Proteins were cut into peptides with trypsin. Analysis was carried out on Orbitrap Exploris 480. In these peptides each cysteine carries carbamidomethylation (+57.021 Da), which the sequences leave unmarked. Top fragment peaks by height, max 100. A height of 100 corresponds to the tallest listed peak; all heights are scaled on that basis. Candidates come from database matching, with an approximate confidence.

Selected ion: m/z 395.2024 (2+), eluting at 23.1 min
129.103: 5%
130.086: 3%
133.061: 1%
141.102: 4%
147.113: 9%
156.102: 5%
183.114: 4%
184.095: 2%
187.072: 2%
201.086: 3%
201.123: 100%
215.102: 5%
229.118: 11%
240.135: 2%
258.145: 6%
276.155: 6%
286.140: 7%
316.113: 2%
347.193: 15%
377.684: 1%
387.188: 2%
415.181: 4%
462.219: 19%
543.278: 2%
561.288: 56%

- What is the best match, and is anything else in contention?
  DIVDAEK [secure, 99%]

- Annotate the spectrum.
  129.10 y1-H2O | 130.09 y1-NH3 | 147.11 y1 | 187.07 internal-DA | 201.09 internal-AE | 201.12 a2 | 215.10 internal-VD | 229.12 b2 | 258.15 y2-H2O | 276.16 y2 | 286.14 internal-VDA | 316.11 internal-DAE | 347.19 y3 | 415.18 internal-VDAE | 462.22 y4 | 543.28 y5-H2O | 561.29 y5

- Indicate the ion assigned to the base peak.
  The signal at m/z 201.123 corresponds to a2, namely the first 2 residues (DI), charge 1+, minus CO.

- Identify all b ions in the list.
  b2.

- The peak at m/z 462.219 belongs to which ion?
  m/z 462.219 is labelled y4, which refers to the last 4 residues (DAEK), charge 1+.

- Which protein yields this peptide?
  chitinase (AO090020000207, Q2U4T9, Aspergillus oryzae), residues 395 to 401.